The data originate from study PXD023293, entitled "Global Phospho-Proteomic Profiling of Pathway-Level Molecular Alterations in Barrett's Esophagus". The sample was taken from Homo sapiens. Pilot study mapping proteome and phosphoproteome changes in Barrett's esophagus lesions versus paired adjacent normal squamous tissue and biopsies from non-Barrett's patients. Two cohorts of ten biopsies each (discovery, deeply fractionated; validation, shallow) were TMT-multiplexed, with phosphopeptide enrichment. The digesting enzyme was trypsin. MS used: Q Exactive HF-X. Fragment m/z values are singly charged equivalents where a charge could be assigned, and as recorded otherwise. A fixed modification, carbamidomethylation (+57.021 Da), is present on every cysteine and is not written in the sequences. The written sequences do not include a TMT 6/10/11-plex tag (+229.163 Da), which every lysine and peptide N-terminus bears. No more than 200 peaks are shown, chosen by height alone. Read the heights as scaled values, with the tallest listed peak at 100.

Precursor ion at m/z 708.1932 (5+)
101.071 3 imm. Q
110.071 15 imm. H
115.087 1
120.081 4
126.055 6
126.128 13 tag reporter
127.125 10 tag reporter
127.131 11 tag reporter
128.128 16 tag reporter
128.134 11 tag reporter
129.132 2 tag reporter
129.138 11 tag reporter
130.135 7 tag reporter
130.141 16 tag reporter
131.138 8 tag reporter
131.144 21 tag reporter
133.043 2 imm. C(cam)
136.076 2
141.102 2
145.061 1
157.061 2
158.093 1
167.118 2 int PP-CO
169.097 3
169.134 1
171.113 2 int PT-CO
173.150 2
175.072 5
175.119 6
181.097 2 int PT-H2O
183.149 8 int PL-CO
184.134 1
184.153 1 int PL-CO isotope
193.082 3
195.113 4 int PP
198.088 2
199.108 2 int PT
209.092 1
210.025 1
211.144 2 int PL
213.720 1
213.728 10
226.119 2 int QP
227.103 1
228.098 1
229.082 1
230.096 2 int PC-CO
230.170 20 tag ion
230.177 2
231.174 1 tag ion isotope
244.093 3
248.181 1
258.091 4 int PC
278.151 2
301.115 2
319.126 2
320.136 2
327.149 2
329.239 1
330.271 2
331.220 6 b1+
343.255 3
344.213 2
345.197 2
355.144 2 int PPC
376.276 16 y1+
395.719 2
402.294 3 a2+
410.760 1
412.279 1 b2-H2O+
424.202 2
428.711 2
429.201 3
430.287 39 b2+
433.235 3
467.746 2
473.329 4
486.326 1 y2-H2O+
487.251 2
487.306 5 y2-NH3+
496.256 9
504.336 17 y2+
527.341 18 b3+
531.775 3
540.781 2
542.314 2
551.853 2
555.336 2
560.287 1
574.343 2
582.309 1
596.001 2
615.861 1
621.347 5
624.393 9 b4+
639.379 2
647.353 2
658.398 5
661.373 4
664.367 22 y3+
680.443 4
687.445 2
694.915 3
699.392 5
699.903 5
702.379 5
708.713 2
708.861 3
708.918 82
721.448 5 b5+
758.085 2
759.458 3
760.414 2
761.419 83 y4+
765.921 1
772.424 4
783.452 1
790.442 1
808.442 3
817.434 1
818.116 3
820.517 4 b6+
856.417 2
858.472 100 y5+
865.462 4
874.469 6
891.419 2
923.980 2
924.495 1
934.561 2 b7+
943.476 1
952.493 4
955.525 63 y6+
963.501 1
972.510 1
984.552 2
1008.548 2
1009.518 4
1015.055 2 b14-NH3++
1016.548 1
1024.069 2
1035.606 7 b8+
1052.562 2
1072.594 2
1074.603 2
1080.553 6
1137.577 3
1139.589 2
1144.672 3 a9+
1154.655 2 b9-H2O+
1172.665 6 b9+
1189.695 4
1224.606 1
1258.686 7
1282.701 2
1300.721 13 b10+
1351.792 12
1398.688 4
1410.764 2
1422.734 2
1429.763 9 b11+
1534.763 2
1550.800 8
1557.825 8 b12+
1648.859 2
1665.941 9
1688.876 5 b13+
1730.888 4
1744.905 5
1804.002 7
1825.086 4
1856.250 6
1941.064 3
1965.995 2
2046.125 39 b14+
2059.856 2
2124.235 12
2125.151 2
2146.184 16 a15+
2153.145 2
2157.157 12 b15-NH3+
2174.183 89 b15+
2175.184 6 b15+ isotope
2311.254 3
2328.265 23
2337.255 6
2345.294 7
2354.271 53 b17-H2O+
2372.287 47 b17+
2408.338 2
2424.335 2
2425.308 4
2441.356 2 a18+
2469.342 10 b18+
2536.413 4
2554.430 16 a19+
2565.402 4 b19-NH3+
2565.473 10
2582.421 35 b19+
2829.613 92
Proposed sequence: TVPPPVNTHQEQMKQPTPLPPPCQK
Reliability: 99%
Molecular formula: C149[13C]12H261N38[15N]3O43S2
Error: +1.2 ppm
Bond coverage: 23 of 24
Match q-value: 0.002
Protein: Involucrin (IVL, P07476)
Residues: 22-46
Taxon: Homo sapiens
Precursor neutral mass: 3535.930 Da
Order not fixed by the main ion series: P16-T17